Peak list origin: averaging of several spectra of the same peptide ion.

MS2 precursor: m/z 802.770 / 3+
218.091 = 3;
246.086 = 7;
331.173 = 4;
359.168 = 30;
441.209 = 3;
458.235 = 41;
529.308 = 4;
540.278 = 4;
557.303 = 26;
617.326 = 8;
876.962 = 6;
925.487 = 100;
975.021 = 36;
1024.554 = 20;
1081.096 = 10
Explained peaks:
925.49  y17^2+
458.24  b4
975.02  y18^2+
359.17  b3
557.30  b5
246.09  b2
876.96  y16^2+
529.31  a5
540.28  b5-NH3
331.17  a3
218.09  a2
441.21  b4-NH3
Assignment: NMLVVPPGSGIVHQVNLEYLAR 0.90
Mods: none
Molecular formula: C108H176N30O30S
Matched intensity: 87%
Cleavages seen: 5 of 21
Residues whose order the peaks leave open: N1-M2, P7-R22

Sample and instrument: The sample was sourced from Zea mays. These are CID spectra.